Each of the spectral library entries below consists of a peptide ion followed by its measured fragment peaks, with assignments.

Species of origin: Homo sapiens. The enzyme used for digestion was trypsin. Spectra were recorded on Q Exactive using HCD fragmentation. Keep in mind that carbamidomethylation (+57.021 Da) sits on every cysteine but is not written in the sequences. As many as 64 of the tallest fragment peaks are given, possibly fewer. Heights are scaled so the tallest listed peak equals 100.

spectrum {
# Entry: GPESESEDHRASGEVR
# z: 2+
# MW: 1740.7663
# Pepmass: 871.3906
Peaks
(120.2825, 3); (126.0550, 12); (129.1019, 5)
(138.0543, 7); (144.0653, 7); (155.0816, 5) "b2"
(175.1190, 40) "y1"; (186.0759, 6); (187.1436, 20)
(204.0870, 5); (227.1014, 4) "PE internal"; (274.1874, 67) "y2"
(456.2440, 100) "y8 2+"; (513.7617, 4) "y9 2+"; (618.3207, 13) "y6"
(621.7905, 5) "y11 2+"; (625.1160, 6); (638.2953, 5)
(644.3481, 6); (658.4010, 6); (663.3291, 30)
(684.0294, 13); (702.4464, 5); (705.5861, 4)
(709.3079, 4); (721.3172, 5) "y13-NH3 2+"; (729.8317, 12) "y13 2+"
(730.3224, 4); (734.7956, 6) "b14 2+"; (742.0084, 6)
(744.7826, 4); (744.9612, 13); (753.5754, 13)
(755.2554, 12); (757.2878, 4); (757.4138, 5)
(769.6765, 6); (776.1641, 13); (785.8544, 4)
(785.9980, 5); (801.4744, 7); (831.3009, 15) "b8"
(841.3694, 4); (853.3715, 6); (853.8713, 14)
(862.3846, 47) "precursor-H2O 2+"; (875.5357, 5); (894.4504, 4) "y8-NH3"
(911.4858, 33) "y8"; (926.5607, 8); (1001.9784, 6)
(1002.4840, 13); (1103.5034, 13); (1104.5281, 7)
(1111.5970, 6); (1134.0691, 4); (1287.6821, 4)
(1288.7017, 5); (1442.6182, 4); (1468.5856, 20) "b14"
(1469.5703, 15); (1533.5765, 4); (1640.7352, 4)
(1729.4089, 4)
}
Certainty: 0.99

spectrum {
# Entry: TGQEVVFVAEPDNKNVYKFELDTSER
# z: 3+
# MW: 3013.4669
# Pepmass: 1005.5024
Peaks
(217.0823, 24); (217.1553, 17); (226.1180, 19)
(246.9426, 16); (247.1444, 17); (287.1344, 46) "b3"
(298.1759, 26); (346.1249, 53); (349.1620, 23)
(413.2029, 57); (416.1773, 53) "b4"; (416.2614, 21)
(434.2511, 21); (455.2220, 15) "PDNK internal"; (462.2451, 42)
(492.2429, 55) "y4"; (502.2448, 18); (514.2509, 21)
(515.2463, 26) "b5"; (521.2668, 18); (542.2433, 77)
(561.3118, 15); (641.3123, 26); (747.3778, 41)
(758.3919, 16); (802.4086, 93); (871.9511, 21) "y14 2+"
(915.4890, 15); (916.4719, 19); (933.9577, 23)
(965.4918, 20); (969.4657, 16) "y16-NH3 2+"; (977.9721, 24) "y16 2+"
(978.4828, 62); (996.4634, 41) "y8"; (1022.5103, 44)
(1031.4922, 19); (1049.4973, 15); (1071.5471, 20)
(1078.0146, 48) "y18 2+"; (1112.5510, 15); (1113.5590, 22)
(1124.5544, 23) "y9"; (1127.5649, 56) "y19 2+"; (1128.0713, 100) "y19 2+ 13C"
(1148.5524, 17); (1157.5801, 55) "b11"; (1201.0874, 22) "y20 2+"
(1228.6178, 66); (1244.6372, 15); (1250.6171, 19) "y21 2+"
(1251.1335, 39); (1287.6033, 21) "y10"; (1297.6246, 21)
(1365.6879, 38); (1386.6766, 17) "b13"; (1436.7150, 19)
(1500.7457, 37) "y12"; (1632.2952, 16); (1866.9012, 17)
(1954.9580, 21) "y16"; (1955.9335, 18); (2291.0203, 15)
(2439.7554, 17)
}
Certainty: 0.99